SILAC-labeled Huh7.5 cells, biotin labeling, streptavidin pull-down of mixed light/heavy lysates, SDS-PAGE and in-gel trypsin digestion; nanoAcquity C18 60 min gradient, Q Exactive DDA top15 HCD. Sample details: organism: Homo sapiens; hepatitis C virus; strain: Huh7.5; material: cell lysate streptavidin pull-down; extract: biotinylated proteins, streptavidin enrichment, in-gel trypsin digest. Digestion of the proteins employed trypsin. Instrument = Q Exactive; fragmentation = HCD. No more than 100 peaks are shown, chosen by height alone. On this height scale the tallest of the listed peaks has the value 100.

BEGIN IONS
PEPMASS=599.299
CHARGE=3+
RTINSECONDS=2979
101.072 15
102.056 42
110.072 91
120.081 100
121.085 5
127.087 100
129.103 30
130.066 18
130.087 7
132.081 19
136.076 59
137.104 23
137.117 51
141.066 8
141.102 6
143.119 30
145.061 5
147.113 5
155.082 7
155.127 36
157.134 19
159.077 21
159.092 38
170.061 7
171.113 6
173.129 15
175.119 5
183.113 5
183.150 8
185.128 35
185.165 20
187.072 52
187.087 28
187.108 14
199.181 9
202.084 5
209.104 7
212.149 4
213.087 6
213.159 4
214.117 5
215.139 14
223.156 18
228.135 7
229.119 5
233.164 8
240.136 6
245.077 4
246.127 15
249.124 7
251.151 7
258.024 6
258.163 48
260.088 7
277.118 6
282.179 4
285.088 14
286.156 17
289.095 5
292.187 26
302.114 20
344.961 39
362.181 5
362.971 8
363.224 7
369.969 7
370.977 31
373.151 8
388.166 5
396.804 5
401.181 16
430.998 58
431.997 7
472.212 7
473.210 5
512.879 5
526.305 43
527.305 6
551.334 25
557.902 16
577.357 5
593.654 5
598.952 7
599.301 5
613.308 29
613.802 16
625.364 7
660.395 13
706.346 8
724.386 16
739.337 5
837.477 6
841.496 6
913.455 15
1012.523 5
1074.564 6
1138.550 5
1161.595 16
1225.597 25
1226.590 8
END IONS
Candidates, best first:
* VWDAVSGDELM[Oxidation]TLAHK[Label:13C(6)15N(2)], probability 0.98
PTMs: oxidation on M11 and a heavy SILAC label on K16; Chemical formula: C72[13C]6H122N18[15N]2O26S; Bond coverage: 9 of 15; Neutral mass: 1794.875 Da; Residues the ladder does not order: V1-W2, A4-V5, S6-E9, T12-L13
Peaks accounted for: 102.056 [E immonium], 110.072 [H immonium], 137.117 [y1-H2O], 155.127 [y1], 159.092 [W immonium], 258.163 [a2], 260.088 [internal SGD], 286.156 [b2], 292.187 [y2], 363.224 [y3], 373.151 [internal WDA], 401.181 [b3], 577.357 [y5], 599.301 [parent+++], 613.308 [y11++], 660.395 [y6-CH4SO], 724.386 [y6], 837.477 [y7], 1074.564 [y10-CH4SO], 1161.595 [y11-CH4SO], 1225.597 [y11], 1226.590 [y11 13C]